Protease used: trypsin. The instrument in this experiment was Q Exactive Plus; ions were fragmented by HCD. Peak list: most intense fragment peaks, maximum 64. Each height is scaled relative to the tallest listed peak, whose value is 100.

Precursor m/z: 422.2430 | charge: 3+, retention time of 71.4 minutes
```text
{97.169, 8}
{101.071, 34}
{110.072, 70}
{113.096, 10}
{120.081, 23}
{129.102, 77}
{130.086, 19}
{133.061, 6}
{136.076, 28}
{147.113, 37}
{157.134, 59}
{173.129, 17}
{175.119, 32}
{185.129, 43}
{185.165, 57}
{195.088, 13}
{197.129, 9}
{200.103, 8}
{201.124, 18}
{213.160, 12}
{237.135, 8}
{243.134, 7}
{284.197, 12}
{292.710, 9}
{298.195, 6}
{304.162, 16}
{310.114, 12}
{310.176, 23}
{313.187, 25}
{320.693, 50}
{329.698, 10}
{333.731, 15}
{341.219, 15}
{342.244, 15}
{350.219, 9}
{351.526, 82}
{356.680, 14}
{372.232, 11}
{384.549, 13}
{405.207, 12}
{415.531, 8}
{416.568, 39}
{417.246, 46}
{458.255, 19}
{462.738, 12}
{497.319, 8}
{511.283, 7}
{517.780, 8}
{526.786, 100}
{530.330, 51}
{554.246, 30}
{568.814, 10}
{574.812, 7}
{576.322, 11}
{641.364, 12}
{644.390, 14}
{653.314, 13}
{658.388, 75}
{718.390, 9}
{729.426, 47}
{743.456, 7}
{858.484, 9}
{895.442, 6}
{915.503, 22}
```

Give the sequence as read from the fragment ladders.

The precursor, m/z 422.2430 with charge state 3+, has neutral mass 1263.707 Da.

The y series goes from the C-terminus, and its starting value is water plus a proton (19.018):
y1 147.113: +128.095 = K
y3 341.219: +194.106 = maybe P + P
y4 497.319: +156.100 = R
y5 644.390: +147.071 = F
y6 743.456: +99.066 = V
y7 858.484: +115.028 = D
y8 915.503: +57.019 = G
From the last y ion to the whole peptide (MH+): 349.21 = a gap (residues unknown)

The b-ion series, read from the N-terminus, with a start of 1.007 (one proton):
b2 213.160: +212.153 = possibly L/I + V (order not shown)
b3 350.219: +137.059 = H

These singly charged ions give only part of the sequence: [gap 212.153]HGDVFR[gap 194.106]K.

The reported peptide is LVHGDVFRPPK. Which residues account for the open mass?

Gap 212.153 -> LV (212.152)
Gap 194.106 -> PP (194.106)
The peptide's calculated mass is 1263.709 Da.

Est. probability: 0.99
Fragment assignments: 147.113 = y1 +K, 341.219 = y3 +PP, 497.319 = y4 +R, 644.390 = y5 +F, 743.456 = y6 +V, 372.232 = y6²⁺, 858.484 = y7 +D, 915.503 = y8 +G, 458.255 = y8²⁺, 526.786 = y9²⁺ +H, 351.526 = y9³⁺, 576.322 = y10²⁺ +V, 384.549 = y10³⁺, 213.160 = b2 +LV, 350.219 = b3 +H, 511.283 = b9²⁺, 129.102 = y1-H2O, 130.086 = y1-NH3, 517.780 = y9-H2O²⁺, 185.165 = a2, 416.568 = p-NH3³⁺, 310.114 = internal HGD, 110.072 = imm H, 120.081 = imm F
Apparently also in the isolation window: LAQIIER (2+, m/z 421.76): 175.119 = y1, 185.129 = b2, 304.162 = y2, 313.187 = b3, 417.246 = y3, 530.330 = y4, 658.388 = y5, 729.426 = y6